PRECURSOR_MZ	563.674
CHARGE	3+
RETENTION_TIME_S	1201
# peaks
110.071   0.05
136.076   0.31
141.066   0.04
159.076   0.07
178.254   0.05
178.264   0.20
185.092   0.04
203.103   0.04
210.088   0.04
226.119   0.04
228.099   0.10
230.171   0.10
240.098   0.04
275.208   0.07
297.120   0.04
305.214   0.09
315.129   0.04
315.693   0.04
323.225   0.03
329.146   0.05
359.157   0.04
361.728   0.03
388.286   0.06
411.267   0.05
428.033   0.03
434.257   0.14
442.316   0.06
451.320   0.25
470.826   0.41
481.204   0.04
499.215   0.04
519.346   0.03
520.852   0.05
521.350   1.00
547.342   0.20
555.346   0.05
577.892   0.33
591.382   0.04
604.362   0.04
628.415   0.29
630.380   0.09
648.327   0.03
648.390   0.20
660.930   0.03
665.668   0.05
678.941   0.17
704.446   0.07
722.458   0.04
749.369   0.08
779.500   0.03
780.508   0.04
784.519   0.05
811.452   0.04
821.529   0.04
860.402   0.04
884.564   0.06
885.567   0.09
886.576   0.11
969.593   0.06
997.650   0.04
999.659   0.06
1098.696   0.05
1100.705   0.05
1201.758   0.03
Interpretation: GTSSTTITGK(tmtpro)K(tmtpro)
Estimated probability: 99%
Mods: a TMTpro tag on K10 and a TMTpro tag on K11
Chemical formula: C60[13C]14H131N15[15N]4O24
Monoisotopic mass: 1687.9965 Da
Explained intensity: 50%
Bonds covered: 9 of 10
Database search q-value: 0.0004
Observed mass: 1688.000 Da
Order not fixed by the main ion series: G1-T2
Identified fragments: 141.07 is b2-H2O, 159.08 is b2, 185.09 is TT-H2O internal, 203.10 is TT internal, 228.10 is b3-H2O, 305.21 is tag ion, 315.13 is b4-H2O, 442.32 is y2^2, 451.32 is y1, 470.83 is y3^2, 521.35 is y4^2, 577.89 is y5^2, 591.38 is TGK(tmtpro) internal, 628.42 is y6^2, 648.33 is b7, 678.94 is y7^2, 722.46 is y8^2, 749.37 is b8

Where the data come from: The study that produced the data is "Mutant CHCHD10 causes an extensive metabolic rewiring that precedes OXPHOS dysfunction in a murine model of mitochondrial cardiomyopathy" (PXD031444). The origin of the sample is Mus musculus. Sample conditions: material: heart. Enzyme used for proteolysis: trypsin. Instrument: Orbitrap Fusion Lumos (fragmentation by HCD).